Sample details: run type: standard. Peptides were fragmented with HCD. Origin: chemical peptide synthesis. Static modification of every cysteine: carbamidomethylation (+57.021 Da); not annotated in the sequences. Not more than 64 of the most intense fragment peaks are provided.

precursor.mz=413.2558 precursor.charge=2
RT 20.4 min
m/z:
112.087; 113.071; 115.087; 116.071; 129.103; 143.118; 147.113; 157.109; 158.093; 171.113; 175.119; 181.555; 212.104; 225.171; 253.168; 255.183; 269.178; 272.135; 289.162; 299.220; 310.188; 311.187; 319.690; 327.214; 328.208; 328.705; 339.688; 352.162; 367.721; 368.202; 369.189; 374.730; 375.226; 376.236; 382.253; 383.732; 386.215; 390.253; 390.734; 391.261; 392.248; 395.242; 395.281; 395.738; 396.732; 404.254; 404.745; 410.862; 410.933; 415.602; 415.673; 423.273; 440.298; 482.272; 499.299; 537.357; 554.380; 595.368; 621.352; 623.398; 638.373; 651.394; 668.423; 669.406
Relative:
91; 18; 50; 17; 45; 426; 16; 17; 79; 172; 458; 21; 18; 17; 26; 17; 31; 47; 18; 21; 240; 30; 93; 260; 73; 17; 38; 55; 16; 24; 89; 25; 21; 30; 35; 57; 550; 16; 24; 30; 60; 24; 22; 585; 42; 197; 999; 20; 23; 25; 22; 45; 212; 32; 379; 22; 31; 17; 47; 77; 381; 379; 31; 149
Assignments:
  175.119 y1 +R
  289.162 y2 +N
  386.215 y3 +P
  499.299 y4 +I
  328.208 y5(2+) +R
  171.113 b2 +GI
  327.214 b3 +R
  440.298 b4 +I
  269.178 b5(2+) +P
  651.394 b6 +N
  157.109 y1-H2O
  158.093 y1-NH3
  272.135 y2-NH3
  368.202 y3-H2O
  369.189 y3-NH3
  482.272 y4-NH3
  638.373 y5-NH3
  319.690 y5-NH3(2+)
  376.236 y6-NH3(2+)
  310.188 b3-NH3
  423.273 b4-NH3
  143.118 a2
  299.220 a3
  623.398 a6
  404.254 p-H2O(2+)
  404.745 p-NH3(2+)
  212.104 internal PN
  112.087 imm(R-NH3)
Likeliest peptide: GIRIPNR, probability 0.98
Elemental formula: C35H64N14O9; Bond coverage: 5 of 6; Measured neutral mass: 824.497 Da; Order taken from the database: G1-I2